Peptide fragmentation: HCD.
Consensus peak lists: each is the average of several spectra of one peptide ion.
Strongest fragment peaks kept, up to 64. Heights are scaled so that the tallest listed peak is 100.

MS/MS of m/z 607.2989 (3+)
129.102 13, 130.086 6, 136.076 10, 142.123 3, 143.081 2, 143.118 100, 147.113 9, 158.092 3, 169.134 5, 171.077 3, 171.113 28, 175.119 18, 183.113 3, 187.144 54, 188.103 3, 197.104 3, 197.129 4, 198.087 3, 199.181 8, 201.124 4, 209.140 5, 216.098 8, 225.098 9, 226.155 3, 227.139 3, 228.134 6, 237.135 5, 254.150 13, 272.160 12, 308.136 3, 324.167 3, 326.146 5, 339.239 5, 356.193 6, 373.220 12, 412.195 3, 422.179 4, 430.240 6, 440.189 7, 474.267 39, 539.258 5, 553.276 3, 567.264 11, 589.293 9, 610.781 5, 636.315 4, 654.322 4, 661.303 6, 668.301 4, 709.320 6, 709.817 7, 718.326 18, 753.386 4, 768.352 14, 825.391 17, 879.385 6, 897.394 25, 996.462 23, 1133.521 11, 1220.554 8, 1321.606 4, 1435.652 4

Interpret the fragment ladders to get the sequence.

Precursor (3+) at m/z 607.2989: neutral mass 1818.875 Da.

Starting from water plus a proton (19.018), the y series reads from the C-terminus:
y1 175.119: +156.101 = R
y3 373.220: +198.101 = perhaps P + T (order unknown)
y4 474.267: +101.047 = T
y5 589.293: +115.026 = D
y6 768.352: +179.059 = Y(+15.99)
y7 897.394: +129.042 = E
y8 996.462: +99.068 = V
y9 1133.521: +137.059 = H
y10 1220.554: +87.033 = S
y11 1321.606: +101.052 = T
y12 1435.652: +114.046 = N
Last y ion to whole peptide (MH+): 384.23 = a stretch that the mass alone does not identify

Series: b; read from: N-terminus; start: a proton (1.007):
b2 171.113: +170.106 = perhaps A + V, or G + L/I (order unknown)
b3 272.160: +101.047 = T

Joining the ladders at b 272.160 and y 1435.652: 113.08 = L/I

Sequence with mass gaps: <170.106>TLNTSHVEY(ox)DT<198.101>R. Each L may be isoleucine.

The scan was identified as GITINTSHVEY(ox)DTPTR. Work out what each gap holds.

Gap 170.106 -> GI (170.106)
Gap 198.101 -> PT (198.100)
Whole peptide: calculated 1818.875 Da, measured 1818.875.

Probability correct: 99%
Explained peaks: 143.118: a2; 474.267: y4; 171.113: b2; 897.394: y7; 996.462: y8; 175.119: y1; 718.326: y12(2+); 825.391: y14(2+); 768.352: y6; 254.150: b3-18; 272.160: b3; 373.220: y3; 567.264: y9(2+); 1133.521: y9; 136.076: imm Y; 589.293: y5; 225.098: int SH; 1220.554: y10; 216.098: int NT; 709.817: y12-17(2+); 440.189: int NTSH; 709.320: y12-18(2+); 879.385: y7-18; 356.193: y3-17; 228.134: int IN; 661.303: y11(2+); 610.781: y10(2+); 237.135: int HV; 326.146: int TSH; 209.140: int HV-28; 1435.652: y12; 1321.606: y11; 188.103: int NT-28; 324.167: int SHV; 198.087: int NT-18; 158.092: y1-17; 308.136: int TSH-18; 197.104: int SH-28